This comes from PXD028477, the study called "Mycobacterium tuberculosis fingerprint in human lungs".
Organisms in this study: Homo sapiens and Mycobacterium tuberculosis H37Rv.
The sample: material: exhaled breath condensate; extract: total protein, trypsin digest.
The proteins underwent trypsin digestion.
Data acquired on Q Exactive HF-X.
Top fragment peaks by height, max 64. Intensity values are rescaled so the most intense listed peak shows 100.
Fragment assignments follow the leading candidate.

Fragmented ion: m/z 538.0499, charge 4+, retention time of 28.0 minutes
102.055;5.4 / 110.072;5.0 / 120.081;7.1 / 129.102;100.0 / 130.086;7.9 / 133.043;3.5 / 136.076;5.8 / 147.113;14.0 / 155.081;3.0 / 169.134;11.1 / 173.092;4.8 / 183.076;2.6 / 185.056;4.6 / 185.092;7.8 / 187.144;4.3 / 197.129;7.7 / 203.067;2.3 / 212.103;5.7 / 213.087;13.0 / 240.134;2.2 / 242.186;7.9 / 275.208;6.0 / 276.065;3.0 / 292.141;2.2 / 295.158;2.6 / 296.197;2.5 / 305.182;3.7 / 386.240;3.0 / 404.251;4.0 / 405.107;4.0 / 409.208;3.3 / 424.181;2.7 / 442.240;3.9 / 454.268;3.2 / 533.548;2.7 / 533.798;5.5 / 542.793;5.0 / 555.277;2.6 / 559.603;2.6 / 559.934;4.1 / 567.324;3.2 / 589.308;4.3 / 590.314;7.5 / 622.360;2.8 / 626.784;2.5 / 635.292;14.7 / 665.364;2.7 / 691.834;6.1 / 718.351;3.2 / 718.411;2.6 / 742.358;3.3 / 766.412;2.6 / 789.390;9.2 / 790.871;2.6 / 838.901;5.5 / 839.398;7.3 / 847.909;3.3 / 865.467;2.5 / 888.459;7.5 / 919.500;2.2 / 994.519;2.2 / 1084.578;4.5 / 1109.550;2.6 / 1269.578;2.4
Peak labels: 129.102 [y1-H2O] | 147.113 [y1] | 789.390 [y7] | 130.086 [y1-NH3] | 888.459 [y8] | 120.081 [imm F] | 533.798 [precursor-NH3^4] | 102.055 [a1] | 542.793 [y10^2] | 110.072 [imm H] | 173.092 [a2] | 1084.578 [y10] | 589.308 [y5] | 442.240 [y4] | 305.182 [y3] | 567.324 [int. PNNLK] | 454.268 [b13^3] | 718.351 [y6] | 622.360 [b12-H2O^2] | 533.548 [precursor-H2O^4] | 183.076 [b2-H2O] | 295.158 [y5^2] | 296.197 [int. PVV] | 919.500 [b9-H2O]
Match: EAGLKPNNLKPVVAEFHGTK - fairly high, 90%
Formula: C97H157N27O28
Calculated mass: 2148.1691 Da
Bond coverage: 8 of 19
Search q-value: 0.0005
Source protein: Serotransferrin (TF, Q29443)
Protein positions: 87-106
Organism: Bos taurus